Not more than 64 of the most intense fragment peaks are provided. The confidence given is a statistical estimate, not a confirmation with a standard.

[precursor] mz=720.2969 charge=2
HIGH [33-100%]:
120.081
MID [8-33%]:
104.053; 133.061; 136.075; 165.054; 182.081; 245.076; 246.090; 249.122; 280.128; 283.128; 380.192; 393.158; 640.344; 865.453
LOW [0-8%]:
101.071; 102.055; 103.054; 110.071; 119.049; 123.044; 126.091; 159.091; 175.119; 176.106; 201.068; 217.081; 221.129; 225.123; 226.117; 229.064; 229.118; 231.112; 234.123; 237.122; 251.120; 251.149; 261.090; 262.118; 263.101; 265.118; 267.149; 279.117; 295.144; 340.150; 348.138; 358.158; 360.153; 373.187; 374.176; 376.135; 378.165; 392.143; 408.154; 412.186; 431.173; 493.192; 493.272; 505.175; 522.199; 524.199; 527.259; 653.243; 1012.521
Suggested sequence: MNFMEIDEFTY
Estimated probability: 99%
Competing matches: n/a
Mods: none; Mass error: +0.5 ppm; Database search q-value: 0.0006; Neutral mass: 1438.579 Da; Residues the ladder does not order: M1-N2, I6-F9
Peak labels:
182.081 → y1
283.128 → y2
246.090 → b2
393.158 → b3
524.199 → b4
653.243 → b5
265.118 → y2-H2O
412.186 → y3-H2O
229.064 → b2-NH3
376.135 → b3-NH3
217.081 → int(DE-CO)
221.129 → int(FT-CO)
229.118 → int(ID)
231.112 → int(FT-H2O)
234.123 → int(NF-CO)
245.076 → int(DE)
249.122 → int(FT)
251.120 → int(FM-CO)
261.090 → int(ME)
262.118 → int(NF)
279.117 → int(FM)
340.150 → int(EID-H2O)
358.158 → int(EID)
360.153 → int(EFT-H2O)
374.176 → int(MEI)
378.165 → int(EFT)
392.143 → int(DEF)
493.192 → int(DEFT)
522.199 → int(NFME)
102.055 → Imm-E
104.053 → Imm-M
120.081 → Imm-F
136.075 → Imm-Y

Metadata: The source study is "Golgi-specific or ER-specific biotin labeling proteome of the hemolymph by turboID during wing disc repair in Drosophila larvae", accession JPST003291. This one is from Drosophila melanogaster. The sample: material: larval hemolymph; genotype: fat body Mgat2-V5-TurboID (Golgi-targeted); treatment: wing disc ablation. Enzyme used for proteolysis: trypsin. Acquired on Q Exactive with HCD.